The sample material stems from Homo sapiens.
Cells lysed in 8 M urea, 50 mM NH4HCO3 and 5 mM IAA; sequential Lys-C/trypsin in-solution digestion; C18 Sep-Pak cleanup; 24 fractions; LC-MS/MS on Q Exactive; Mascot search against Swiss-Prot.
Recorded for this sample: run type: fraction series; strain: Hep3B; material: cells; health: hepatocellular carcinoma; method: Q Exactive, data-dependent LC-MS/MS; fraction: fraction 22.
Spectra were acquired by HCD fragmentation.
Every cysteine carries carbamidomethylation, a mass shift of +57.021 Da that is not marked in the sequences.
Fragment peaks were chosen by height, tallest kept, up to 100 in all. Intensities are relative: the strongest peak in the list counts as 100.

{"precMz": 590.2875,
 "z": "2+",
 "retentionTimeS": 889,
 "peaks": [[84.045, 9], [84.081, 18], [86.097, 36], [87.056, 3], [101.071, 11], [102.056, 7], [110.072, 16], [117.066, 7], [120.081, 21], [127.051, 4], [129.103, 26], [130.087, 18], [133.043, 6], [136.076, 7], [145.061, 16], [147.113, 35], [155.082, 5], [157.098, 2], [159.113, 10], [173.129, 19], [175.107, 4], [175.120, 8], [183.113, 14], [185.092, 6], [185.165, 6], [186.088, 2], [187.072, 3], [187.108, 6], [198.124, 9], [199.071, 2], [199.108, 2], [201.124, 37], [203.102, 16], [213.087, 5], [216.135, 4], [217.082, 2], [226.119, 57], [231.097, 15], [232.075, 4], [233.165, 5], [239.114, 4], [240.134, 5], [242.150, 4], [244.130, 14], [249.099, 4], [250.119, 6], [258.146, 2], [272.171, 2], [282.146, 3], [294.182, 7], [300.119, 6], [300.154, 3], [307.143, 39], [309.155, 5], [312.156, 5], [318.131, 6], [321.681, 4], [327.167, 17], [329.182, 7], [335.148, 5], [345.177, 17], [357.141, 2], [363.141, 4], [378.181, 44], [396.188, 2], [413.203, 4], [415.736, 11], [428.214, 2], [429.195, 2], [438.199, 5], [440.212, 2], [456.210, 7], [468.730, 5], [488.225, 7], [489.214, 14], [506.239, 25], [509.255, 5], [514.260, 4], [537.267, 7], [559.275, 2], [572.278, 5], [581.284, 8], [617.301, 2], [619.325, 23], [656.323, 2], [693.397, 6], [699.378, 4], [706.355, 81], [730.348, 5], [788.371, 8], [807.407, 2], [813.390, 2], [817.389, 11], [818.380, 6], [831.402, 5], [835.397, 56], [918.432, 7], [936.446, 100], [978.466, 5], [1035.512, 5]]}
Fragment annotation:
| m/z | ion |
|---|---|
| 147.113 | y1 +K |
| 307.143 | y2 +C |
| 378.181 | y3 +A |
| 506.239 | y4 +Q |
| 619.325 | y5 +L |
| 706.355 | y6 +S |
| 835.397 | y7 +E |
| 936.446 | y8 +T |
| 468.730 | y8²⁺ |
| 1035.512 | y9 +V |
| 145.061 | b2 +GS |
| 244.130 | b3 +V |
| 345.177 | b4 +T |
| 129.103 | y1-H2O |
| 130.087 | y1-NH3 |
| 488.225 | y4-H2O |
| 489.214 | y4-NH3 |
| 817.389 | y7-H2O |
| 918.432 | y8-H2O |
| 509.255 | y9-H2O²⁺ |
| 127.051 | b2-H2O |
| 226.119 | b3-H2O |
| 327.167 | b4-H2O |
| 456.210 | b5-H2O |
| 656.323 | b7-H2O |
| 117.066 | a2 |
| 216.135 | a3 |
| 581.284 | precursor-H2O²⁺ |
| 159.113 | int. SV-CO |
| 173.129 | int. VT-CO |
| 183.113 | int. VT-H2O |
| 187.108 | int. SV |
| 199.071 | int. ES-H2O |
| 201.124 | int. VT |
| 203.102 | int. TE-CO |
| 213.087 | int. TE-H2O |
| 217.082 | int. ES |
| 231.097 | int. TE |
| 232.075 | int. AC |
| 242.150 | int. LQ |
| 300.119 | int. TES-H2O |
| 318.131 | int. TES |
| 329.182 | int. SLQ |
| 84.045 | immonium E-H2O |
| 84.081 | immonium K-NH3 |
| 86.097 | immonium L/I |
| 101.071 | immonium Q |
| 102.056 | immonium E |
| 133.043 | immonium C(cam) |
Rank 1: GSVTESLQACK
Confidence: 0.50
Other contenders: GSVTESIQACK, probability 0.50
Measured neutral mass: 1178.560 Da